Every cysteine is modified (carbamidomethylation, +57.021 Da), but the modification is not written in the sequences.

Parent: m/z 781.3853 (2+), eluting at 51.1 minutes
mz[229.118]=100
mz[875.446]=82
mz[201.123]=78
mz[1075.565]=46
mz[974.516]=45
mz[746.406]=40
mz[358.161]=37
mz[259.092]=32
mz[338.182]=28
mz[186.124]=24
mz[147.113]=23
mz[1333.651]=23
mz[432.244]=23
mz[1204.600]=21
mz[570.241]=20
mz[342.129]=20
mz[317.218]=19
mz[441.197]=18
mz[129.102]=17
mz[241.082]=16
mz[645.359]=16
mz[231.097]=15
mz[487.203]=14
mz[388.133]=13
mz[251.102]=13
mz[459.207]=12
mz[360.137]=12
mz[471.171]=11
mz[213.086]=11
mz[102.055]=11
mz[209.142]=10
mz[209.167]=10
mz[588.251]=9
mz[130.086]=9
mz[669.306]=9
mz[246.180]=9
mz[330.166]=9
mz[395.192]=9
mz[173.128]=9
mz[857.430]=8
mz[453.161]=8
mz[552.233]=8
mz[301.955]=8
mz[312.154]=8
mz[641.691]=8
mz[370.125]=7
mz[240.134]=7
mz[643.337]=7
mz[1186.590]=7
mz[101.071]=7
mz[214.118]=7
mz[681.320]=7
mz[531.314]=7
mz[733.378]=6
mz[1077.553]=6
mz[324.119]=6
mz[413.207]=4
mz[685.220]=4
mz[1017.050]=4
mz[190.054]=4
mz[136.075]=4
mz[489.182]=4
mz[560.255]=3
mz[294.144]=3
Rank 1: VEEETVETNVDAVK (confident)
Mods: none
Elemental formula: C65H108N16O28
Precursor mass error: +2.7 ppm
Explained intensity: 80%
Cleavages seen: 12 of 13
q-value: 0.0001
Order taken from the database: V1-E2
Marked peaks: 147.113 -> y1; 246.180 -> y2; 317.218 -> y3; 432.244 -> y4; 531.314 -> y5; 645.359 -> y6; 746.406 -> y7; 875.446 -> y8; 974.516 -> y9; 1075.565 -> y10; 1204.600 -> y11; 1333.651 -> y12; 229.118 -> b2; 358.161 -> b3; 487.203 -> b4; 588.251 -> b5; 129.102 -> y1-H2O; 130.086 -> y1-NH3; 857.430 -> y8-H2O; 1186.590 -> y11-H2O; 570.241 -> b5-H2O; 669.306 -> b6-H2O; 201.123 -> a2; 330.166 -> a3; 459.207 -> a4; 560.255 -> a5; 186.124 -> int NV-CO; 213.086 -> int ET-H2O; 214.118 -> int NV; 231.097 -> int ET; 241.082 -> int EE-H2O; 259.092 -> int EE; 342.129 -> int EET-H2O; 360.137 -> int EET; 370.125 -> int EEE-H2O; 388.133 -> int EEE; 489.182 -> int EEET; 102.055 -> E immonium

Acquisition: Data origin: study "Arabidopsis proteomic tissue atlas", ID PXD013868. organism=Arabidopsis thaliana. Proteolysis was carried out with trypsin. Fragment spectra were generated by HCD and measured on Q Exactive HF.